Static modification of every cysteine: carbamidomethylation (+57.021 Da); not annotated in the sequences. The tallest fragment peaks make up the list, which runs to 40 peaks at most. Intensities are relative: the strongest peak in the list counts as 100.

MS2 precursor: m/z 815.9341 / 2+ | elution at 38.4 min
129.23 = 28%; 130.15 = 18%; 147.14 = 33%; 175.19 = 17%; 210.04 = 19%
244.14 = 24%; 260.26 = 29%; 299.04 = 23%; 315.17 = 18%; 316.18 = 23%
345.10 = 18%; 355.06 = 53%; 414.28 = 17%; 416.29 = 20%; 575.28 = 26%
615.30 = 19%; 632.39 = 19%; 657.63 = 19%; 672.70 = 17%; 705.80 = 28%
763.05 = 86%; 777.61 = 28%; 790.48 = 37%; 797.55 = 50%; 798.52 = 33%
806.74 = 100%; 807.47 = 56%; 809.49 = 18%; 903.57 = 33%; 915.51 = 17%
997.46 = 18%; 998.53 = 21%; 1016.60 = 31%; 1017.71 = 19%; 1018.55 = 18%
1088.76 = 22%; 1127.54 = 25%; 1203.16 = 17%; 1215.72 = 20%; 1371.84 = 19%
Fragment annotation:
129.23: y1-H2O
147.14: y1
260.26: y2
345.10: b4
416.29: b5
615.30: b7
632.39: y5
790.48: y7
806.74: parent-H2O^2
903.57: y8
1016.60: y9
1017.71: y9 M+1
1215.72: y11
1371.84: b14
Rank 1: AASDAAQLISAKEDIK (confident)
PTMs: none
Precursor mass error: -2.3 ppm
Explained intensity: 37%
Bond coverage: 8 of 15
Measured neutral mass: 1629.854 Da
Peptide ends: one end was not made by the enzyme

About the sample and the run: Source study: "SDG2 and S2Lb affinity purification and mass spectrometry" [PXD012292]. Origin (species): Arabidopsis thaliana. Affinity purification-mass spectrometry was used to identify proteins interacting with the Arabidopsis histone H3K4 methyltransferase SDG2 and the COMPASS-like subunit S2Lb. Immunoprecipitates from myc-SDG2 and S2Lb-GFP expressing seedlings were compared with wild-type seedling controls across biological replicates. Experimental condition: material: seedlings; time: 10 days old. Digestion of the proteins employed trypsin. Spectrometer: Orbitrap Fusion. MS2 resolution: low (0.5 m/z tolerance).